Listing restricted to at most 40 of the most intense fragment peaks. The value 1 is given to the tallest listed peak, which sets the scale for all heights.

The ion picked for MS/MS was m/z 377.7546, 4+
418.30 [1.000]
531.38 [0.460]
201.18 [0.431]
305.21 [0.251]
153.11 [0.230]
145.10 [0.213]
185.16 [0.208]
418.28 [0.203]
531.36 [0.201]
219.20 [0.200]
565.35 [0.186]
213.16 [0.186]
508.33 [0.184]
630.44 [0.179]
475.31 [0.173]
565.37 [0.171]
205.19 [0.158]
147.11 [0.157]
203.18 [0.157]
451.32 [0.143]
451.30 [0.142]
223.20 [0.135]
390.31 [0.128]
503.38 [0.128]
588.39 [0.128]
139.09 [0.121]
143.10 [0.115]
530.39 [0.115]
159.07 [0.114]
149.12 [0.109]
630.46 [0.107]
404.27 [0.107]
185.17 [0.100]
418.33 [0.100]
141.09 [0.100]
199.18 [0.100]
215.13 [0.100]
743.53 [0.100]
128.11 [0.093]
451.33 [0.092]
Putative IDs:
1. (itraq8)-LLVLVTGGK(itraq8) (almost certain)
Modifications: an iTRAQ 8-plex tag on the N-terminus and an iTRAQ 8-plex tag on K9; Calculated monoisotopic mass: 1506.9959 Da; Explained intensity: 32%; Bond coverage: 6 of 8; Source protein: Collagen type VI alpha 3 chain (COL6A3, A0ABI7X184); Protein positions: 346-354; Species: Felis catus; Neutral mass: 1506.989 Da
Assigned peaks: b1 418.30; b2 531.38; tag ion 305.21; y2 508.33; y1 451.32; a2 503.38; b3 630.46; b4 743.53

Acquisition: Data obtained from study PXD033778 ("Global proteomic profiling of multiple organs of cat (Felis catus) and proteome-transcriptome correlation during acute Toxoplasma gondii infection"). Source organism: Felis catus. Sample conditions: time: 7 days post-infection. Proteins were proteolysed with trypsin. Instrument used: TripleTOF 5600.